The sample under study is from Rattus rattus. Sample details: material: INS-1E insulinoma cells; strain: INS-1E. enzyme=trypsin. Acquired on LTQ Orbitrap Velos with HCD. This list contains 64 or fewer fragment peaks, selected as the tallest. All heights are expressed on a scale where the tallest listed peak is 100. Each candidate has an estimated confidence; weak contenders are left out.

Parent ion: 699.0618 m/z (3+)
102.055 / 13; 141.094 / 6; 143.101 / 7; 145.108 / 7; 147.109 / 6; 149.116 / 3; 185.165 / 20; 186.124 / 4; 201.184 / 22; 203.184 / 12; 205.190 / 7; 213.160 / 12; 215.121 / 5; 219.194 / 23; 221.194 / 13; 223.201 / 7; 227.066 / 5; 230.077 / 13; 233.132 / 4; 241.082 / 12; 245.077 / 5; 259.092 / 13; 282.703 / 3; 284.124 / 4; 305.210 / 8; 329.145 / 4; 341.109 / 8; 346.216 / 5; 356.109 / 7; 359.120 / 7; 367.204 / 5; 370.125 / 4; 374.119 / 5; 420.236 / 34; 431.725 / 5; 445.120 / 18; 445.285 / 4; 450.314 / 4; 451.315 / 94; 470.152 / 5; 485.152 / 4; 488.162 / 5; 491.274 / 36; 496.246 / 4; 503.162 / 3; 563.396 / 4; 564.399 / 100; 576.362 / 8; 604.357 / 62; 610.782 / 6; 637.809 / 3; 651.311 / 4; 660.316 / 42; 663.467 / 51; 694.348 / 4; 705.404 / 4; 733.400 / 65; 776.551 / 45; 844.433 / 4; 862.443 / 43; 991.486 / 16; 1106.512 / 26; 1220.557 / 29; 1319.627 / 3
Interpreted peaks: 451.315 [y1], 564.399 [y2], 282.703 [y2++], 663.467 [y3], 776.551 [y4], 420.236 [b1], 491.274 [b2], 604.357 [b3], 733.400 [b4], 862.443 [b5], 991.486 [b6], 1106.512 [b7], 1220.557 [b8], 1319.627 [b9], 844.433 [b5-H2O], 576.362 [a3], 705.404 [a4], 185.165 [int VL-CO], 213.160 [int VL], 227.066 [int ED-H2O], 230.077 [int DN], 241.082 [int EE-H2O], 245.077 [int ED], 259.092 [int EE], 329.145 [int DNV], 341.109 [int EDN-H2O], 356.109 [int EED-H2O], 359.120 [int EDN], 374.119 [int EED], 488.162 [int EEDN], 503.162 [int EEED], 102.055 [immonium E], 305.210 [tag ion]
Sequence: (+304.21)-DALEEEDNVLVLK(+304.21) (confidence 0.99)
Mods: an iTRAQ 8-plex tag on the N-terminus and an iTRAQ 8-plex tag on K13
Calculated mass: 2094.1670 Da
Bond coverage: 12 of 12
Protein match: Protein disulfide-isomerase (P4hb, P04785)
Observed mass: 2094.164 Da
Termini: one end was not made by the enzyme